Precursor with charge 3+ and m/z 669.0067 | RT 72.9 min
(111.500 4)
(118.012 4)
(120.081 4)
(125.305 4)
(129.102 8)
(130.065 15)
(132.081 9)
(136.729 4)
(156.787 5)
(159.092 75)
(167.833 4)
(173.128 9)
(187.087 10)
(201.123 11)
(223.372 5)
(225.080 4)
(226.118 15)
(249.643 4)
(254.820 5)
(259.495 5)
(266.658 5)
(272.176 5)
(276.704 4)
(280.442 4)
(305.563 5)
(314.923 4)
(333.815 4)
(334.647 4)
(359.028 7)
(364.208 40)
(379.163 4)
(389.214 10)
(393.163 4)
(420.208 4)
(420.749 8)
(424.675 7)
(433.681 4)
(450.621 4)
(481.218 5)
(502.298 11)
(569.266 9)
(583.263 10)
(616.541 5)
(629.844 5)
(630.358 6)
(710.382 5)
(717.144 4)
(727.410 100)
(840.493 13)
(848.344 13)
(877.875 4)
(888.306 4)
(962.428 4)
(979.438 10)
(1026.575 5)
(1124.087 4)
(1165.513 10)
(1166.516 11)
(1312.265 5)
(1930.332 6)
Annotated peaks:
| m/z | ion |
|---|---|
| 389.21 | y4 |
| 502.30 | y5 |
| 630.36 | y6 |
| 727.41 | y7 |
| 364.21 | y7 2+ |
| 840.49 | y8 |
| 420.75 | y8 2+ |
| 1026.58 | y9 |
| 201.12 | b2 |
| 979.44 | b10 |
| 1165.51 | b11 |
| 129.10 | y1-H2O |
| 710.38 | y7-NH3 |
| 848.34 | b9-H2O |
| 173.13 | a2 |
| 226.12 | int PQ |
| 159.09 | imm(W) |
| 1166.52 | b11 M+1 |
Ranked matches:
#1 ISSADSM[Oxidation]ASLWIPQLGGQK 0.90
Elemental formula: C87H141N23O29S | Mass error: -0.2 ppm | Intensity explained: 62% | Backbone bonds with an ion: 7 of 18 | Source protein: Quinol oxidase subunit 2 (qoxA, P34957) | Location: 169-187 | Species: Bacillus subtilis | Measured neutral mass: 2003.998 Da | Stretches of unproven order: I1-S2, S3-L10, G16-K19

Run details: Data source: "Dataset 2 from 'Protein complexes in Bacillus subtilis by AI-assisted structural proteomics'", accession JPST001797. Species of origin: Bacillus subtilis subsp. subtilis str. 168. Whole-cell crosslinking mass spectrometry maps protein-protein interactions in Bacillus subtilis. Cells were crosslinked in suspension with the cleavable crosslinker DSSO, lysed, and this dataset covers the cell debris (insoluble) proteome, digested, enriched and fractionated by strong cation exchange and peptide size exclusion chromatography. Interactions were used to validate AlphaFold-Multimer structural models. Enzyme used for proteolysis: trypsin. Instrument used: Q Exactive HF.